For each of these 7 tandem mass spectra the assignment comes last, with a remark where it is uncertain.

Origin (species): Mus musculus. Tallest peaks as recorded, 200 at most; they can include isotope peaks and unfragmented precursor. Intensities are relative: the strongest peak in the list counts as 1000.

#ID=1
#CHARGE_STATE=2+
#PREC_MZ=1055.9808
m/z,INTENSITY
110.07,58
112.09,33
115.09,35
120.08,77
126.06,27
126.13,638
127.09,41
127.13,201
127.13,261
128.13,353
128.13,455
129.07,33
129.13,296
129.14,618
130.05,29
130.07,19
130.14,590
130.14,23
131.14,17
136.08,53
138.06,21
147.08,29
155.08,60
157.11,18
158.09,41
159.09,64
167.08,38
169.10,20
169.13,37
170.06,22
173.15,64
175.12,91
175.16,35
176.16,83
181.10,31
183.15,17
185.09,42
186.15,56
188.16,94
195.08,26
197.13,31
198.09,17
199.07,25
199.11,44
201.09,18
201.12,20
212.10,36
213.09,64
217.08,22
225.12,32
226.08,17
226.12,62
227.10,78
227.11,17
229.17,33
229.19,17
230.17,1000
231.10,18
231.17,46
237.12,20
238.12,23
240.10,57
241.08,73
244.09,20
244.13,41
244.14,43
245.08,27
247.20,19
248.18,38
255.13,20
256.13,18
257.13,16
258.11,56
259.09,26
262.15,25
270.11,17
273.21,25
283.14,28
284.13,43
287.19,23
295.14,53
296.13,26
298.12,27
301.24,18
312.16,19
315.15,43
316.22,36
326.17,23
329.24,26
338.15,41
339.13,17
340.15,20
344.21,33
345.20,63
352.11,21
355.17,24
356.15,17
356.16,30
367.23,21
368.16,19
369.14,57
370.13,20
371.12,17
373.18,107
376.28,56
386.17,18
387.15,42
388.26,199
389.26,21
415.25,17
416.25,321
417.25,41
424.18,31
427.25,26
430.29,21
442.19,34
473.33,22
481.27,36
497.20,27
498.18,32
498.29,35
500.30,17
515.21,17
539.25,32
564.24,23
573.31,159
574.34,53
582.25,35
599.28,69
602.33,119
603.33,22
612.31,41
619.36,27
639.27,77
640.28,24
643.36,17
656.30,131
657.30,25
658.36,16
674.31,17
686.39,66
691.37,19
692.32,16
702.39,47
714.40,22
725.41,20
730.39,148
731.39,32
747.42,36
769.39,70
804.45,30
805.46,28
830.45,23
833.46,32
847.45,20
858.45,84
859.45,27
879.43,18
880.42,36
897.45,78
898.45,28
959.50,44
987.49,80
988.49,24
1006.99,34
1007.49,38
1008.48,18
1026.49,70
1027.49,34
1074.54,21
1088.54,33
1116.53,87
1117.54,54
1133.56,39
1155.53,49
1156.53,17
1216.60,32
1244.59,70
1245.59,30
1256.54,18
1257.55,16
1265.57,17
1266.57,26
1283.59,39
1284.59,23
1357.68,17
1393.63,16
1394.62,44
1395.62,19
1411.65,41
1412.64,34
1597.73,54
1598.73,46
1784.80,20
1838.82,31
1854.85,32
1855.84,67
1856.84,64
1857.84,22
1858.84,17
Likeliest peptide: [TMT6plex]-WWQQEEQLGPEES[Phospho]R
Probability: 0.99
Molecular formula: C87[13C]4H133N23[15N]O32P | Order not fixed by the main ion series: G9-S13
Fragment matches:
175.12  y1
416.25  b1
602.33  b2
730.39  b3
858.45  b4
987.49  b5
1116.53  b6
1244.59  b7
1357.68  b8
157.11  y1-18
158.09  y1-17
244.14  y2-98
373.18  y3-98
599.28  y5-98
656.30  y6-98
769.39  y7-98
897.45  y8-98
1026.49  y9-98
1155.53  y10-98
1283.59  y11-98
1411.65  y12-98
1597.73  y13-98
388.26  a1
574.34  a2
702.39  a3
830.45  a4
959.50  a5
1088.54  a6
1216.60  a7
1006.99  parent-98^2
284.13  int(GPE)
356.15  int(PEE)
368.16  int(QQE-18)
369.14  int(QEE-18)
386.17  int(QQE)
387.15  int(QEE)
515.21  int(QQEE)
112.09  imm R-17
159.09  imm W
230.17  intact tag
126.13  reporter ion
127.13  reporter ion
127.13  reporter ion
128.13  reporter ion
128.13  reporter ion
129.13  reporter ion
129.14  reporter ion
130.14  reporter ion
130.14  reporter ion
131.14  reporter ion
231.17  intact tag isotope
389.26  a1 isotope
417.25  b1 isotope
603.33  b2 isotope
657.30  y6-98 isotope
731.39  b3 isotope
859.45  b4 isotope
898.45  y8-98 isotope
988.49  b5 isotope
1007.49  parent-98^2 isotope
1027.49  y9-98 isotope
1117.54  b6 isotope
1156.53  y10-98 isotope
1245.59  b7 isotope
1284.59  y11-98 isotope
1412.64  y12-98 isotope
1598.73  y13-98 isotope

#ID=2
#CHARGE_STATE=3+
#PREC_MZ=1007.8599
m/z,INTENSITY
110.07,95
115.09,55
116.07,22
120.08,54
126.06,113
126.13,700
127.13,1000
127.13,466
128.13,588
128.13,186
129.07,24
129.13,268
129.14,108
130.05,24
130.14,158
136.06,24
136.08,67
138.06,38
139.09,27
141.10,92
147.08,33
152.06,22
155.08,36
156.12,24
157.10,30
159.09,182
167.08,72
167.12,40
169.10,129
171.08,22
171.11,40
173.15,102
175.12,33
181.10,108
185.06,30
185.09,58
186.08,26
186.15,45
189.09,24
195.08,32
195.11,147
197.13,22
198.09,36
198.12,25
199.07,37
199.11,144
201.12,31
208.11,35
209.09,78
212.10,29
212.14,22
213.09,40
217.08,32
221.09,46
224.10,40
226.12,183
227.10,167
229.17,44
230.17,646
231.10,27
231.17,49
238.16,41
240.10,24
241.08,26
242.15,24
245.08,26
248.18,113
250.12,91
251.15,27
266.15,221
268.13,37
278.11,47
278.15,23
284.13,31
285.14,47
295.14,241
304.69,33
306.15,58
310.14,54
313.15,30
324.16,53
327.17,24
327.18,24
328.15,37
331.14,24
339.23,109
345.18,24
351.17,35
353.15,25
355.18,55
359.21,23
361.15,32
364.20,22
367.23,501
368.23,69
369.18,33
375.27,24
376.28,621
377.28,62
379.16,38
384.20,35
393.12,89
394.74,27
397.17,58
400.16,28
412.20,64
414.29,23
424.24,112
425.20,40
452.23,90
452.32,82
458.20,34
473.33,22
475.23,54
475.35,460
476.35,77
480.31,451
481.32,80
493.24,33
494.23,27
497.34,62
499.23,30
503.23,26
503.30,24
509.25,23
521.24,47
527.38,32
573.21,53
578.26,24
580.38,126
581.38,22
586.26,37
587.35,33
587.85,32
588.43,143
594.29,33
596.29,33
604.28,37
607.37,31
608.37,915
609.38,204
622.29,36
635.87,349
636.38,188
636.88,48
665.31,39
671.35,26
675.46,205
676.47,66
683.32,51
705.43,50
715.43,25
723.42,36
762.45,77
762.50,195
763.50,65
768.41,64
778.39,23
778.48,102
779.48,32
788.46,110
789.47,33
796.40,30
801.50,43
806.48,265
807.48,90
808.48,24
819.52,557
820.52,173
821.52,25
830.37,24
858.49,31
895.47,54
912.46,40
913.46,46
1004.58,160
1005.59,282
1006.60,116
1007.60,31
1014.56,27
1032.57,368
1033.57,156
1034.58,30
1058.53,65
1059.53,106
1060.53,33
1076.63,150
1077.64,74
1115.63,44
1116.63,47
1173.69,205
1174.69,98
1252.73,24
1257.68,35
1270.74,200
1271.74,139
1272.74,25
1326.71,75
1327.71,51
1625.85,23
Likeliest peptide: [TMT6plex]-HLQPTPEPQS[Phospho]PTEPPAWGSSIVK[TMT6plex]
Probability: 0.95
Other contenders: [TMT6plex]-HLQPTPEPQSPT[Phospho]EPPAWGSSIVK[TMT6plex] 0.05
Molecular formula: C128[13C]8H212N31[15N]2O42P | Order not fixed by the main ion series: P6-E7, P8-Q9, S10-E13
Fragment matches under the best match:
376.28  y1
475.35  y2
588.43  y3
675.46  y4
762.50  y5
819.52  y6
1005.59  y7
503.30  y7^2
1076.63  y8
1173.69  y9
587.35  y9^2
1270.74  y10
635.87  y10^2
367.23  b1
480.31  b2
608.37  b3
304.69  b3^2
705.43  b4
806.48  b5
1032.57  b7
1257.68  b9
801.50  y6-18
1252.73  y10-18
788.46  b5-18
394.74  b5-18^2
1014.56  b7-18
1326.71  b10-98
339.23  a1
452.32  a2
580.38  a3
778.48  a5
1004.58  a7
141.10  int(PA-28)
167.12  int(PP-28)
169.10  int(PA)
171.11  int(PT-28)
181.10  int(PT-18)
195.11  int(PP)
198.12  int(QP-28)
199.11  int(PT)
201.12  int(SI)
209.09  int(PE-18)
213.09  int(TE-18)
226.12  int(QP)
227.10  int(PE)
231.10  int(TE)
242.15  int(LQ)
266.15  int(PPA)
306.15  int(PEP-18)
310.14  int(TPE-18)
324.16  int(PEP)
327.17  int(QPT)
328.15  int(TPE)
331.14  int(WGS)
345.18  int(GSSI)
355.18  int(PAW)
393.12  int(PQS[Phospho])
412.20  int(PAWG)
425.20  int(PTPE)
452.23  int(PPAW)
499.23  int(PAWGS)
509.25  int(PPAWG)
586.26  int(PAWGSS)
596.29  int(PPAWGS)
110.07  imm H
159.09  imm W
230.17  intact tag
126.13  reporter ion
127.13  reporter ion
127.13  reporter ion
128.13  reporter ion
128.13  reporter ion
129.13  reporter ion
129.14  reporter ion
130.14  reporter ion
231.17  intact tag isotope
368.23  b1 isotope
377.28  y1 isotope
476.35  y2 isotope
481.32  b2 isotope
581.38  a3 isotope
587.85  y9^2 isotope
609.38  b3 isotope
636.38  y10^2 isotope
636.88  y10^2 2nd isotope
676.47  y4 isotope
763.50  y5 isotope
779.48  a5 isotope
789.47  b5-18 isotope
807.48  b5 isotope
808.48  b5 2nd isotope
820.52  y6 isotope
821.52  y6 2nd isotope
1006.60  y7 isotope
1007.60  y7 2nd isotope
1033.57  b7 isotope
1034.58  b7 2nd isotope
1077.64  y8 isotope
1174.69  y9 isotope
1271.74  y10 isotope
1272.74  y10 2nd isotope
1327.71  b10-98 isotope

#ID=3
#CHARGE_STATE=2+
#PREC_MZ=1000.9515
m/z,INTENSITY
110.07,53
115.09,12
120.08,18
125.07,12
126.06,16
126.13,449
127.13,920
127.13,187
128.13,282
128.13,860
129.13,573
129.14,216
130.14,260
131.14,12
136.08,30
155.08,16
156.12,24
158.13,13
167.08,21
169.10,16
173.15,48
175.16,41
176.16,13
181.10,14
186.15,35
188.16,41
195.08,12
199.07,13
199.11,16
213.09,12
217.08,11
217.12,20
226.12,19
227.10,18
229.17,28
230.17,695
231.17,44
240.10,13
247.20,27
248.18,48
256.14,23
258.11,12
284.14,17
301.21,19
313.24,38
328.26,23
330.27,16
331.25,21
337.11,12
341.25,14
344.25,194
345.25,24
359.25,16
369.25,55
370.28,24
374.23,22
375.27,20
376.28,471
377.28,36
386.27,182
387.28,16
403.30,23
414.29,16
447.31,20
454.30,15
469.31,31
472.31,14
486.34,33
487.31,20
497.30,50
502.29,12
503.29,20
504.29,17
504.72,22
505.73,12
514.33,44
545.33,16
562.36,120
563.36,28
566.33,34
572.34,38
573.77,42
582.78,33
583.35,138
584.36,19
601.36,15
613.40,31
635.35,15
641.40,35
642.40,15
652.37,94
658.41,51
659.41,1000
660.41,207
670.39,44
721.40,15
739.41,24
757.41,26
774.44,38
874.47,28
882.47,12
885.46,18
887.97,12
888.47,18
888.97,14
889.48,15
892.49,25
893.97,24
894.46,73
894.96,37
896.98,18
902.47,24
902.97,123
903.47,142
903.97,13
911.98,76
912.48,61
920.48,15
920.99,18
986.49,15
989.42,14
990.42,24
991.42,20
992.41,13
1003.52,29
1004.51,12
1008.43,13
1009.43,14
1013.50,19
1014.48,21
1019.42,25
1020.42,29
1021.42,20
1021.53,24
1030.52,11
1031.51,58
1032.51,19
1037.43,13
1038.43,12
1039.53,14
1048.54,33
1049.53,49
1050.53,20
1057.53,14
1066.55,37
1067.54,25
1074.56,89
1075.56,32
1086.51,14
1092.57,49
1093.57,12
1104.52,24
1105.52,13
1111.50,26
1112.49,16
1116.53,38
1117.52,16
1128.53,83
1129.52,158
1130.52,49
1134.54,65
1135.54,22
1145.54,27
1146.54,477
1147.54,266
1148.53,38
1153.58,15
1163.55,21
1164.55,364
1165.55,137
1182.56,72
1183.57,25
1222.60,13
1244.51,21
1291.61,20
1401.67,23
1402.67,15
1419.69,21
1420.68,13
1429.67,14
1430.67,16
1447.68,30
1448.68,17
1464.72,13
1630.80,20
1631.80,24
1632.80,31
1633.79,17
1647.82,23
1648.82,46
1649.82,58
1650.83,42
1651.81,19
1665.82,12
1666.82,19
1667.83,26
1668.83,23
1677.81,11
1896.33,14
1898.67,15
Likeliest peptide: [TMT6plex]-RQS[Phospho]SS[Phospho]YEDPWK[TMT6plex]
Probability: 0.60
Other contenders: [TMT6plex]-RQSS[Phospho]S[Phospho]YEDPWK[TMT6plex] 0.30
Fragment matches under the best match:
376.28  y1
562.36  y2
659.41  y3
774.44  y4
1066.55  y6
386.27  b1
514.33  b2
359.25  y1-17
545.33  y2-17
641.40  y3-18
757.41  y4-17
1048.54  y6-18
1049.53  y6-17
1222.60  y8-98
497.30  b2-17
583.35  b3-98
670.39  b4-98
1244.51  b8-98
486.34  a2
136.08  imm Y
230.17  intact tag
126.13  reporter ion
127.13  reporter ion
127.13  reporter ion
128.13  reporter ion
128.13  reporter ion
129.13  reporter ion
129.14  reporter ion
130.14  reporter ion
131.14  reporter ion
231.17  intact tag isotope
377.28  y1 isotope
387.28  b1 isotope
563.36  y2 isotope
584.36  b3-98 isotope
642.40  y3-18 isotope
660.41  y3 isotope
1050.53  y6-17 isotope
1067.54  y6 isotope

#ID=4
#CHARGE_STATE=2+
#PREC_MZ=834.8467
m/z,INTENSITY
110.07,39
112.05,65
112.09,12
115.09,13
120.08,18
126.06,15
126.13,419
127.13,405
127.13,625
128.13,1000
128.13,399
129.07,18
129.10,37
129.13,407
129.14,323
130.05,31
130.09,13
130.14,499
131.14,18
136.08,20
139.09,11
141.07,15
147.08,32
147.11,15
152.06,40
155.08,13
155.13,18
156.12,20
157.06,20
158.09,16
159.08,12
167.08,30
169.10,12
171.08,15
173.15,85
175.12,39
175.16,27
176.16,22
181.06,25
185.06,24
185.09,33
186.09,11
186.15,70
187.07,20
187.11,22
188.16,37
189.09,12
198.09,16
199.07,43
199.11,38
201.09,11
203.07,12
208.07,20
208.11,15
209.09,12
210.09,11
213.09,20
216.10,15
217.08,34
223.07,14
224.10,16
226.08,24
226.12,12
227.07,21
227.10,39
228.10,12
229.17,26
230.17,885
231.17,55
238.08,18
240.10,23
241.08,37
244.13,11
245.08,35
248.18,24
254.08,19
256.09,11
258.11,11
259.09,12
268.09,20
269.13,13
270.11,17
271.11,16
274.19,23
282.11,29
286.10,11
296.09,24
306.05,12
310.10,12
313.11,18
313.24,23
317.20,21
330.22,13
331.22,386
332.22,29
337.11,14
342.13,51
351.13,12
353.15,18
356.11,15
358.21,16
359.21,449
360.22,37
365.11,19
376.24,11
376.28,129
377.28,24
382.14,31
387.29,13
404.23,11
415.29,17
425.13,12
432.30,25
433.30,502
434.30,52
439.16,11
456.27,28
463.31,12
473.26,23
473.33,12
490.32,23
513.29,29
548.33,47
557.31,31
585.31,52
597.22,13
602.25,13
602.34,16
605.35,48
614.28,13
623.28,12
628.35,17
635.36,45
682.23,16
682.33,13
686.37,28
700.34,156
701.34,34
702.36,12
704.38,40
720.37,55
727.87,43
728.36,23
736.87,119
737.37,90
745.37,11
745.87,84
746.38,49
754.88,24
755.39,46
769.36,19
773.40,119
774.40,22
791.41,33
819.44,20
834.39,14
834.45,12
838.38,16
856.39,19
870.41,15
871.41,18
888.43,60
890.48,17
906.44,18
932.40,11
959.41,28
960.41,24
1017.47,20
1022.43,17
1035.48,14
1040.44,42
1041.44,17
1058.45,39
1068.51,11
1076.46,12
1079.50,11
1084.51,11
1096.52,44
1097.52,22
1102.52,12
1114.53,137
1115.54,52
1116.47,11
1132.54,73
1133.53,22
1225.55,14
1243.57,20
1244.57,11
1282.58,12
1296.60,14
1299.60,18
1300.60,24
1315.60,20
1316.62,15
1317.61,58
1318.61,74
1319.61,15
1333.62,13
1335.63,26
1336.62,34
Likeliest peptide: [TMT6plex]-EPEDS[Phospho]S[Phospho]SDGK[TMT6plex]
Probability: 0.70
Other contenders: [TMT6plex]-EPEDS[Phospho]SS[Phospho]DGK[TMT6plex] 0.30
Fragment matches under the best match:
376.28  y1
433.30  y2
548.33  y3
635.36  y4
359.21  b1
456.27  b2
585.31  b3
700.34  b4
415.29  y2-18
704.38  y5-98
682.33  b4-18
769.36  b5-98
331.22  a1
557.31  a3
342.13  int(PED)
230.17  intact tag
126.13  reporter ion
127.13  reporter ion
127.13  reporter ion
128.13  reporter ion
128.13  reporter ion
129.13  reporter ion
129.14  reporter ion
130.14  reporter ion
131.14  reporter ion
231.17  intact tag isotope
332.22  a1 isotope
360.22  b1 isotope
377.28  y1 isotope
434.30  y2 isotope
701.34  b4 isotope

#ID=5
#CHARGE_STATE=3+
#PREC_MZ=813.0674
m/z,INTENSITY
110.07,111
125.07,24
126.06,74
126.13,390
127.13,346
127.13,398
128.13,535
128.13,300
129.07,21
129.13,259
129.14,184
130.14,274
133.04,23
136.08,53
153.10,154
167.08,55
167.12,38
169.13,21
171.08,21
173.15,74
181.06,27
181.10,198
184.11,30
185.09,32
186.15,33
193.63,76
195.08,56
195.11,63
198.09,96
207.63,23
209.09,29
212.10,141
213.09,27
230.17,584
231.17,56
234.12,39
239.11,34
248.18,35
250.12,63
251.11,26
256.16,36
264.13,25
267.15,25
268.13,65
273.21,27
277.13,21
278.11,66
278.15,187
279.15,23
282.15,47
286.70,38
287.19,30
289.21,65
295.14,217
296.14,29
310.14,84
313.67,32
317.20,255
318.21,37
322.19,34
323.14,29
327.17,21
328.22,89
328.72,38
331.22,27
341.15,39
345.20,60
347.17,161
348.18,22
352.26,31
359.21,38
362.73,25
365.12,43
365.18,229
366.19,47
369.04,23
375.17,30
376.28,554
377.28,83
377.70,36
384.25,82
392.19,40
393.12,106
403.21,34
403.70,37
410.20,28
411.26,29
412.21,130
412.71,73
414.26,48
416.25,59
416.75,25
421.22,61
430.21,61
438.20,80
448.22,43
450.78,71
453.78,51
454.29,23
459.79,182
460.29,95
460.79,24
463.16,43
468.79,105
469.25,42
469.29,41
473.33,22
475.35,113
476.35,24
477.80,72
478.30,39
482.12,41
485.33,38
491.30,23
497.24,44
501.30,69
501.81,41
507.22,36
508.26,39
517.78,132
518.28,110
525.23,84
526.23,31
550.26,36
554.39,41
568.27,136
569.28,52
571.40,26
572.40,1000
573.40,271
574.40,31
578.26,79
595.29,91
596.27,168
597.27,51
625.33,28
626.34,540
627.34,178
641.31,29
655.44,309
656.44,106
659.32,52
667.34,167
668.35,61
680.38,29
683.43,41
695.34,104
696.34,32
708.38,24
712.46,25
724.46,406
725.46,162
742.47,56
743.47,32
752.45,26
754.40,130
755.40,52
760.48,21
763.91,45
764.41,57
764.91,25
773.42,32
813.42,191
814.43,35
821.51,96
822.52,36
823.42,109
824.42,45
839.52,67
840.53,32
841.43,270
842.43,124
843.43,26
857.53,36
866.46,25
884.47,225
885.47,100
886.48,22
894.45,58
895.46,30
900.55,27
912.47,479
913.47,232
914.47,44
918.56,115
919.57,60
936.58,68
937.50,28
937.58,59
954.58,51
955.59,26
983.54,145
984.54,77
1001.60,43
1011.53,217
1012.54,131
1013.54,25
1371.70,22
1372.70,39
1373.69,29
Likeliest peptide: [TMT6plex]-SPPDQSAVPNT[Phospho]PPST[Phospho]PVK[TMT6plex]
Probability: 0.98
Molecular formula: C95[13C]8H169N23[15N]2O38P2 | Order not fixed by the main ion series: P3-D4, P9-T11, P13-T15
Fragment matches:
376.28  y1
475.35  y2
572.40  y3
286.70  y3^2
937.50  y6
469.25  y6^2
517.78  y7^2
317.20  b1
414.26  b2
626.34  b4
754.40  b5
841.43  b6
912.47  b7
1011.53  b8
554.39  y3-18
655.44  y4-98
328.22  y4-98^2
742.47  y5-98
412.21  y5-17^2
839.52  y6-98
936.58  y7-98
468.79  y7-98^2
823.42  b6-18
894.45  b7-18
289.21  a1
813.42  a6
884.47  a7
983.54  a8
167.08  int(PS-18)
167.12  int(PP-28)
184.11  int(PN-28)
185.09  int(PS)
195.11  int(PP)
212.10  int(PN)
213.09  int(PD)
264.13  int(PPS-18)
282.15  int(PPS)
310.14  int(PPD)
341.15  int(PDQ)
393.12  int(PNT[Phospho])
438.20  int(PPDQ)
463.16  int(T[Phospho]PPS)
525.23  int(PPDQS)
596.27  int(PPDQSA)
230.17  intact tag
126.13  reporter ion
127.13  reporter ion
127.13  reporter ion
128.13  reporter ion
128.13  reporter ion
129.13  reporter ion
129.14  reporter ion
130.14  reporter ion
231.17  intact tag isotope
318.21  b1 isotope
328.72  y4-98^2 isotope
377.28  y1 isotope
412.71  y5-17^2 isotope
469.29  y7-98^2 isotope
476.35  y2 isotope
518.28  y7^2 isotope
526.23  int(PPDQS) isotope
573.40  y3 isotope
574.40  y3 2nd isotope
597.27  int(PPDQSA) isotope
627.34  b4 isotope
656.44  y4-98 isotope
743.47  y5-98 isotope
755.40  b5 isotope
814.43  a6 isotope
824.42  b6-18 isotope
840.53  y6-98 isotope
842.43  b6 isotope
843.43  b6 2nd isotope
885.47  a7 isotope
886.48  a7 2nd isotope
895.46  b7-18 isotope
913.47  b7 isotope
914.47  b7 2nd isotope
937.58  y7-98 isotope
984.54  a8 isotope
1012.54  b8 isotope
1013.54  b8 2nd isotope

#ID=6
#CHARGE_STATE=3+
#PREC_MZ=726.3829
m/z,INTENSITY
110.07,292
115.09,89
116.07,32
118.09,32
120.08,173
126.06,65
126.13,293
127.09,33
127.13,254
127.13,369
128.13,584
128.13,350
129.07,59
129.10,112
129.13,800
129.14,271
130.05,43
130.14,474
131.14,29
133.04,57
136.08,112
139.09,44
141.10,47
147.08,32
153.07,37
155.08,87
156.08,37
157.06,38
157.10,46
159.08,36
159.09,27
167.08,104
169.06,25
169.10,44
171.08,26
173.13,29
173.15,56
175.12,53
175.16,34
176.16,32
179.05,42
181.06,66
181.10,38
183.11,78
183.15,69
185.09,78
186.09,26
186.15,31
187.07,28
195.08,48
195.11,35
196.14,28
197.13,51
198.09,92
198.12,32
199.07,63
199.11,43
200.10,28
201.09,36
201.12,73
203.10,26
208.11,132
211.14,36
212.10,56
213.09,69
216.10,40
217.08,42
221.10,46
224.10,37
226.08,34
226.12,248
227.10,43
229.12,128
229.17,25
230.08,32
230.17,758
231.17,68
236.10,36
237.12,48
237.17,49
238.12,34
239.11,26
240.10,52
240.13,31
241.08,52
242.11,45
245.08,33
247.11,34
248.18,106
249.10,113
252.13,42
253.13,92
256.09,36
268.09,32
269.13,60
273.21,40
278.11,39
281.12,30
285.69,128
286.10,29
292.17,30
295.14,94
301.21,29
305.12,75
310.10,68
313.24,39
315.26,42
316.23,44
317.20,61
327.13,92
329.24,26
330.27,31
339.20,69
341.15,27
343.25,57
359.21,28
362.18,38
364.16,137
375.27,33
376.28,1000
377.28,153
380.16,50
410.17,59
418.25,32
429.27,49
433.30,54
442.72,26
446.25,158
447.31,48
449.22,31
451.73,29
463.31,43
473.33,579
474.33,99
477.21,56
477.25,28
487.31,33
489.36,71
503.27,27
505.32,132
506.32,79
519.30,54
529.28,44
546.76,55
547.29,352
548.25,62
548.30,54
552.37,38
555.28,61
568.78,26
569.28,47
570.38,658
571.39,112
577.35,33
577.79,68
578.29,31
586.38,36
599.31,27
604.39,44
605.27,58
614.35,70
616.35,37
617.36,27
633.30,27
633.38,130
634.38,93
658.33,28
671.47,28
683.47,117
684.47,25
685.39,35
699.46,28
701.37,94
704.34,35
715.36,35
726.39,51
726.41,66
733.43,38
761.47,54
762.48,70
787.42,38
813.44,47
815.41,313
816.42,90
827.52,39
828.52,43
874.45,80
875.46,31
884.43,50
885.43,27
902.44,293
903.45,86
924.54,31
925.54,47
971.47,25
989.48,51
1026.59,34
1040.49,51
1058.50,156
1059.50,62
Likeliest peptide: [TMT6plex]-SETPGNSSS[Phospho]PQLLPPK[TMT6plex]
Probability: 0.95
Molecular formula: C86[13C]8H156N21[15N]2O33P | Order not fixed by the main ion series: P4-G5, S9-L12
Fragment matches:
376.28  y1
473.33  y2
237.17  y2^2
570.38  y3
285.69  y3^2
683.47  y4
317.20  b1
446.25  b2
547.29  b3
701.37  b5
815.41  b6
902.44  b7
989.48  b8
552.37  y3-18
529.28  b3-18
884.43  b7-18
971.47  b8-18
1058.50  b9-98
418.25  a2
519.30  a3
787.42  a6
874.45  a7
726.39  parent^3
269.13  int(PGN)
339.20  int(PQL)
230.17  intact tag
126.13  reporter ion
127.13  reporter ion
127.13  reporter ion
128.13  reporter ion
128.13  reporter ion
129.13  reporter ion
129.14  reporter ion
130.14  reporter ion
131.14  reporter ion
231.17  intact tag isotope
377.28  y1 isotope
474.33  y2 isotope
548.30  b3 isotope
571.39  y3 isotope
684.47  y4 isotope
816.42  b6 isotope
875.46  a7 isotope
885.43  b7-18 isotope
903.45  b7 isotope
1059.50  b9-98 isotope

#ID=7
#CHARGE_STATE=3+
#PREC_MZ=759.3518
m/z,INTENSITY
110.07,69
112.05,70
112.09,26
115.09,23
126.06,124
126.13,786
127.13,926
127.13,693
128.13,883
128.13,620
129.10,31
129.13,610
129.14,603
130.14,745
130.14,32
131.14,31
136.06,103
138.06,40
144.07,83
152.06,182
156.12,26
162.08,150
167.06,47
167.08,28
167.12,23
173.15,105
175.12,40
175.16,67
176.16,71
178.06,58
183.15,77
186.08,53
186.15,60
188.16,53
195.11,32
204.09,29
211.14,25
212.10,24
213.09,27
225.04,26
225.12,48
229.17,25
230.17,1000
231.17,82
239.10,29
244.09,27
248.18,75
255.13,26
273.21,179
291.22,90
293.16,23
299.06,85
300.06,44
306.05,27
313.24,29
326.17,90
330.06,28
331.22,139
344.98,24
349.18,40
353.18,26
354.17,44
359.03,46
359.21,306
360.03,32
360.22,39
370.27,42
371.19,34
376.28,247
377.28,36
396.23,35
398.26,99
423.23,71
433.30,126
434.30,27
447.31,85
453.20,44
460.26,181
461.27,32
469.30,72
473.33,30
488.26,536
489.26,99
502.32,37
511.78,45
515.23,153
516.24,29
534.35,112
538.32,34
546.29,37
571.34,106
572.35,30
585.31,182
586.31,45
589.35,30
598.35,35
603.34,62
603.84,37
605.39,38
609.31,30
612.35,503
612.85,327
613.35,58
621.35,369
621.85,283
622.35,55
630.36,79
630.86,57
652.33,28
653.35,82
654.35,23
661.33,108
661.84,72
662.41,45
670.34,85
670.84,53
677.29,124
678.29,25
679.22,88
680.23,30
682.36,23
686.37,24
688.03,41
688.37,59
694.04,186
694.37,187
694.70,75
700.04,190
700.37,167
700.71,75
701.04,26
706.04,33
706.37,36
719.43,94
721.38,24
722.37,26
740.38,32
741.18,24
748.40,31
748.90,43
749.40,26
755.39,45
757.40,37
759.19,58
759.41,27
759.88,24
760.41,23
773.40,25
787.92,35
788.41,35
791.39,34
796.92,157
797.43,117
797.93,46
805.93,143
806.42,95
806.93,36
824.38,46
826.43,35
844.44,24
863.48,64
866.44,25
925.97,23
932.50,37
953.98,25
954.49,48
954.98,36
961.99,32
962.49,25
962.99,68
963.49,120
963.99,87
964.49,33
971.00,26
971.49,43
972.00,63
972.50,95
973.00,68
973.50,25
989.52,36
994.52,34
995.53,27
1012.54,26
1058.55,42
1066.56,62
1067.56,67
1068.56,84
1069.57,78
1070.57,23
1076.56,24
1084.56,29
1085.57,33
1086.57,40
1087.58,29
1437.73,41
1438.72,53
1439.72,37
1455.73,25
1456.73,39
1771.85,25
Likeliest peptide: [TMT6plex]-EEPPPSRS[Phospho]GS[Phospho]GSGGASAK[TMT6plex]
Probability: 0.65
Other contenders: [TMT6plex]-EEPPPS[Phospho]RSGS[Phospho]GSGGASAK[TMT6plex] 0.15; [TMT6plex]-EEPPPSRS[Phospho]GSGS[Phospho]GGASAK[TMT6plex] 0.10
Fragment matches under the best match:
376.28  y1
447.31  y2
534.35  y3
605.39  y4
662.41  y5
719.43  y6
863.48  y8
359.21  b1
488.26  b2
585.31  b3
682.36  b4
866.44  b6
511.78  b7^2
932.50  y9-98
989.52  y10-98
546.29  b8-98^2
331.22  a1
460.26  a2
112.09  imm R-17
230.17  intact tag
126.13  reporter ion
127.13  reporter ion
127.13  reporter ion
128.13  reporter ion
128.13  reporter ion
129.13  reporter ion
129.14  reporter ion
130.14  reporter ion
130.14  reporter ion
131.14  reporter ion
231.17  intact tag isotope
360.22  b1 isotope
377.28  y1 isotope
461.27  a2 isotope
489.26  b2 isotope
586.31  b3 isotope